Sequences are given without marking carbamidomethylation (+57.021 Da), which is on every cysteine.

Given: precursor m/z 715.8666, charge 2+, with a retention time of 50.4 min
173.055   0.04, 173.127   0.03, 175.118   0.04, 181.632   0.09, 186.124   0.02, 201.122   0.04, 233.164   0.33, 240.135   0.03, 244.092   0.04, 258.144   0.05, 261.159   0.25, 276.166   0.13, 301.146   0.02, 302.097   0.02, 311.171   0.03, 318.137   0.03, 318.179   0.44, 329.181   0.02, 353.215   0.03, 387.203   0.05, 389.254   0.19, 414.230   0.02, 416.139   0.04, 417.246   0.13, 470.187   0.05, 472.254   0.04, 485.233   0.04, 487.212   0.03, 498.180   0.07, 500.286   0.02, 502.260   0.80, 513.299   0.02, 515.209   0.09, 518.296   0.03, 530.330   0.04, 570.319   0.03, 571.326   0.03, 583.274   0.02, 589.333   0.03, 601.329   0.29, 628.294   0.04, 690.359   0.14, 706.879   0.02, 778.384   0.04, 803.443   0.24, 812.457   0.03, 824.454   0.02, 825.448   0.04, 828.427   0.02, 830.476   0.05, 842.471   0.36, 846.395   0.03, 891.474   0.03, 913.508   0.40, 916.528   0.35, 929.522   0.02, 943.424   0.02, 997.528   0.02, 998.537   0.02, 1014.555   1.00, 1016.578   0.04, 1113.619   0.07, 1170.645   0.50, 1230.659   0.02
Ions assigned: y2 (261.159) | y3 (318.179) | y4 (417.246) | y5 (530.330) | y6 (690.359) | y7 (803.443) | y8 (916.528) | b2 (173.055) | b3 (302.097) | b4 (416.139) | b5 (515.209) | b6 (628.294) | y3-NH3 (301.146) | y5-NH3 (513.299) | b5-NH3 (498.180) | a5 (487.212) | int(ILC) (387.203)
Potential peptides: {"GDENVILCIVGNK": "very strong"}
Mods: only the fixed ones
Chemical formula: C60H103N17O21S
Matched intensity: 27%
Cleavages seen: 10 of 12
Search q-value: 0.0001
Protein match: GTP-binding protein YPT6 (YPT6, Q99260)
Location: 113-125
Measured neutral mass: 1429.719 Da

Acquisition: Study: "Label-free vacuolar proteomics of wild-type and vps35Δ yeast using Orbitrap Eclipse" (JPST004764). Sample: Saccharomyces cerevisiae. Protease used: trypsin. For these measurements the instrument was Orbitrap Eclipse and fragmentation was done by HCD.